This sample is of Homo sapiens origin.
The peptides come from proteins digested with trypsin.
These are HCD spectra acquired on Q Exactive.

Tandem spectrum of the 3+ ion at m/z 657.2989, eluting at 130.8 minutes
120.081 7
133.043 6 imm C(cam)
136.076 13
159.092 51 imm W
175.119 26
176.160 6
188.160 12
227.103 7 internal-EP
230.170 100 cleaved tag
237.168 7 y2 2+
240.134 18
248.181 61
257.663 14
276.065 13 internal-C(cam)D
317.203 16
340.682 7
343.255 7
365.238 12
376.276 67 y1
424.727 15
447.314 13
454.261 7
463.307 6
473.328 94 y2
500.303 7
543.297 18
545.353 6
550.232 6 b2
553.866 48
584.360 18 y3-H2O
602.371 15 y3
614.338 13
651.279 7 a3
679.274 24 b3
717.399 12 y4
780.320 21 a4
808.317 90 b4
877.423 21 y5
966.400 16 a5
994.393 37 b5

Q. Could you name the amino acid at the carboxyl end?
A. The residue is lysine (K).

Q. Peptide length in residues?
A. Number of residues: 11.

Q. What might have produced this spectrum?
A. (tmt)-C(cam)C(cam)EEWVC(cam)DEPK(tmt) - 0.99